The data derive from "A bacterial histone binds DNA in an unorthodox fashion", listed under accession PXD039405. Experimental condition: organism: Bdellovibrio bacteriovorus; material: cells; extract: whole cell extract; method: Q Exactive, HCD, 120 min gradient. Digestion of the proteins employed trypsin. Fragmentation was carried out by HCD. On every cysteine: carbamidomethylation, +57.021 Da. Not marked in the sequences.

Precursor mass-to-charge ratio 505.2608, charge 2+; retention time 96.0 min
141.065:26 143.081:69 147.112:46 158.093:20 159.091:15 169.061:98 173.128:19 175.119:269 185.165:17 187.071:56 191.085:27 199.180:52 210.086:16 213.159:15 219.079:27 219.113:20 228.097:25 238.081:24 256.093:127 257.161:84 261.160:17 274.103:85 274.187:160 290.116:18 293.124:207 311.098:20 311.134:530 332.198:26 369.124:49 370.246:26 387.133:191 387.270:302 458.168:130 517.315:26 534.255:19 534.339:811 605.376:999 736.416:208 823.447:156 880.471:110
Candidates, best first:
#1 EGSMAFLVR (very high)
Theoretical neutral mass: 1008.5063 Da
Mass error: +0.8 ppm
Bond coverage: 8 of 8
Species: Bdellovibrio bacteriovorus
Order not fixed by the main ion series: none
Peak annotations: 175.119 y1, 274.187 y2, 387.270 y3, 534.339 y4, 605.376 y5, 736.416 y6, 823.447 y7, 880.471 y8, 187.071 b2, 274.103 b3, 158.093 y1-NH3, 257.161 y2-NH3, 370.246 y3-NH3, 517.315 y4-NH3, 169.061 b2-H2O, 256.093 b3-H2O, 387.133 b4-H2O, 458.168 b5-H2O, 185.165 int. LV-CO, 191.085 int. SM-CO, 213.159 int. LV, 219.079 int. SM, 219.113 int. AF, 261.160 int. FL, 290.116 int. SMA, 332.198 int. AFL